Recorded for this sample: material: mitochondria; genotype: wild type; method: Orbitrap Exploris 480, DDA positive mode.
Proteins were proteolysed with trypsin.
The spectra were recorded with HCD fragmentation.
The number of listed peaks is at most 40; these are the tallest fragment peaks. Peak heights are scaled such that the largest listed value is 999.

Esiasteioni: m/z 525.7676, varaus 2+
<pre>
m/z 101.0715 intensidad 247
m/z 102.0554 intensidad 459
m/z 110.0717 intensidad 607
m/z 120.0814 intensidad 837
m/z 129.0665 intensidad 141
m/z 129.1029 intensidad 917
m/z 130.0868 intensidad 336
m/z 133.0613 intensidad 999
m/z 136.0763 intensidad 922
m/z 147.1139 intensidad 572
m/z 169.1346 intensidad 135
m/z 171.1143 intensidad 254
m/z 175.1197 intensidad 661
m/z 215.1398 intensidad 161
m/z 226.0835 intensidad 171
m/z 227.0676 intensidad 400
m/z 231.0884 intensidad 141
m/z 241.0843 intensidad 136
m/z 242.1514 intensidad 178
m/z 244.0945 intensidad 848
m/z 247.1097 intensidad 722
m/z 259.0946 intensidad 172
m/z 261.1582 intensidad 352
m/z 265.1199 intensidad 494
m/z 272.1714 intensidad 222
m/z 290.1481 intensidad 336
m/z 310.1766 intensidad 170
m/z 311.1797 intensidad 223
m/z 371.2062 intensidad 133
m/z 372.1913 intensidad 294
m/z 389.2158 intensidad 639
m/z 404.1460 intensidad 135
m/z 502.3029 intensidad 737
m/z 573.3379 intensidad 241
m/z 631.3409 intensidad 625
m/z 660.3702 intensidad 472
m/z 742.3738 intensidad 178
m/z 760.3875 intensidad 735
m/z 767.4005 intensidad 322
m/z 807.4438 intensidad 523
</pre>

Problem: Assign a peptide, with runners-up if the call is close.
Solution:
- DQFSALQNK, very strong, 99%

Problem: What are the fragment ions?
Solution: 101.0715 [imm(Q)]; 120.0814 [imm(F)]; 129.1029 [y1-H2O]; 130.0868 [y1-NH3]; 147.1139 [y1]; 226.0835 [b2-H2O]; 227.0676 [b2-NH3]; 244.0945 [b2]; 261.1582 [y2]; 371.2062 [y3-H2O]; 372.1913 [y3-NH3]; 389.2158 [y3]; 502.3029 [y4]; 573.3379 [y5]; 660.3702 [y6]; 807.4438 [y7]